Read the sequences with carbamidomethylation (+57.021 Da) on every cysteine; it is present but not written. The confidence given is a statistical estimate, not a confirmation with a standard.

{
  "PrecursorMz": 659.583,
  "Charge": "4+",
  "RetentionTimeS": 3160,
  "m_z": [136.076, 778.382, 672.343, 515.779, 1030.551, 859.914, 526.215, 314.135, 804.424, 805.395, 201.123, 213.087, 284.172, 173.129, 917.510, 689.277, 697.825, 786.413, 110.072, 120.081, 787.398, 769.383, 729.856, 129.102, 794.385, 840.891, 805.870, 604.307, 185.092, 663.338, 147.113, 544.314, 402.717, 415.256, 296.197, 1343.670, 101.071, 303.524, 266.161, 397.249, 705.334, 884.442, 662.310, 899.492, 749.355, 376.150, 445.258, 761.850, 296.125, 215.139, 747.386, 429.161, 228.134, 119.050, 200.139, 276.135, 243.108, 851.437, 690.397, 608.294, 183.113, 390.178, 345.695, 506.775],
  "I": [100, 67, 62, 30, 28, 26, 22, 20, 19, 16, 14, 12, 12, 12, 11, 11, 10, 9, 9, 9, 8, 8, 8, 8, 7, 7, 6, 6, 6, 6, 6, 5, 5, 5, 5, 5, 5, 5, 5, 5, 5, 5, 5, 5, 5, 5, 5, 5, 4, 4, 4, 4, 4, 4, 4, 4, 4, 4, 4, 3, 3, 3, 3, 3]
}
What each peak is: 101.07 imm(Q) | 110.07 imm(H) | 120.08 imm(F) | 129.10 y1-H2O | 136.08 imm(Y) | 147.11 y1 | 173.13 a2 | 183.11 b2-H2O | 185.09 internal PD-CO | 200.14 internal NI-CO | 201.12 b2 | 213.09 internal PD | 215.14 internal TI | 228.13 internal NI | 243.11 internal QN | 266.16 y2-H2O | 276.14 internal FQ | 284.17 y2 | 296.13 internal DPT-H2O | 296.20 b3-H2O | 314.14 internal DPT | 376.15 internal YPD | 390.18 internal FQN | 415.26 b4 | 429.16 internal DPTD | 515.78 y8^2+ | 526.22 internal PDPTD | 544.31 b5-H2O | 663.34 y11-H2O^2+ | 672.34 y11^2+ | 729.86 y12^2+ | 747.39 internal PKYNML | 769.38 y13-H2O^2+ | 778.38 y13^2+ | 786.41 b7-H2O | 787.40 b7-NH3 | 804.42 b7 | 859.91 y14^2+ | 899.49 b8-H2O | 917.51 b8 | 1030.55 y8 | 1343.67 y11
Best candidate: VTITFQNIYPDPTDPKYNMLHK, 90%
Modified residues: none
Molecular formula: C121H183N29O35S
Protein: Extracellular solute-binding protein (KB449_27275, A0ABT6TPD2)
Position in protein: 66-87

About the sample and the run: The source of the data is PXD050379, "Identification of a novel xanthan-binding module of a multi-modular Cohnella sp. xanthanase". The sample derives from Cohnella sp. Recorded for this sample: strain: 56 VKM B-36720; genome: JAZDQE000000000; material: culture supernatant (secretome); extract: in-gel tryptic digest. Digestion enzyme: trypsin. The instrument was Q Exactive HF, and the fragmentation method was HCD.